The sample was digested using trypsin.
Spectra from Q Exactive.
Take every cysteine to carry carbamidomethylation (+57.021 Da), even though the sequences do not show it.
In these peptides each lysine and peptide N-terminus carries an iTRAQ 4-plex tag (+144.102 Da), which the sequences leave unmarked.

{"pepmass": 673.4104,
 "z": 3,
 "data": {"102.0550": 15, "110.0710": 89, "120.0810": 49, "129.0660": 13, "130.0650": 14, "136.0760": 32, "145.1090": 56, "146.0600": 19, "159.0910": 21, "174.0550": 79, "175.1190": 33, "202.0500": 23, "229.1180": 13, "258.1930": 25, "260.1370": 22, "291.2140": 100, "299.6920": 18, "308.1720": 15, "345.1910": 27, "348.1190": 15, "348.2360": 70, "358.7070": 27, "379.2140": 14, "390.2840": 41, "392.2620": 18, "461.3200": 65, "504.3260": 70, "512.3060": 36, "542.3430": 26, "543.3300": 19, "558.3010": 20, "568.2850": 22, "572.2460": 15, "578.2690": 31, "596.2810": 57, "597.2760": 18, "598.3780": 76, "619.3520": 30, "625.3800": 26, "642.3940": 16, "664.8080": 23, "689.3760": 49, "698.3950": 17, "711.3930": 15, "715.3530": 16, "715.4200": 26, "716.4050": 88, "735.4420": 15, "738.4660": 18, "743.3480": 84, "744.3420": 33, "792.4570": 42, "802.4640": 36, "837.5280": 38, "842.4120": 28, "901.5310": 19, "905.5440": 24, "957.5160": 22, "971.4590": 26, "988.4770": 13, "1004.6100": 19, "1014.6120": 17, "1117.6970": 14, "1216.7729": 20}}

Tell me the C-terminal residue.
Lysine, written K.

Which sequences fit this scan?
- LLGNM(ox)IVIVLGHHLGK (prob. 0.99)

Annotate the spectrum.
291.2140 → y1
348.2360 → y2
461.3200 → y3
598.3780 → y4
299.6920 → y4^2
735.4420 → y5
792.4570 → y6
905.5440 → y7
1004.6100 → y8
1117.6970 → y9
1216.7729 → y10
258.1930 → b1
542.3430 → b4
689.3760 → b5
802.4640 → b6
901.5310 → b7
1014.6120 → b8
625.3800 → b5-CH4SO
738.4660 → b6-CH4SO
837.5280 → b7-CH4SO
308.1720 → internal LGH
110.0710 → imm. H
145.1090 → intact tag

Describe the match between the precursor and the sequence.
m/z calculated: 673.4111. Resulting error: -1.0 ppm.

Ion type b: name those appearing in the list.
b1, b4, b5, b6, b7 and b8.

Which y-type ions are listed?
y1, y2, y3, y4, y5, y6, y7, y8, y9 and y10.

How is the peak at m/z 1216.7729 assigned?
You are looking at y10 at m/z 1216.7729, which corresponds to the last 10 residues (VIVLGHHLGK), charge 1+.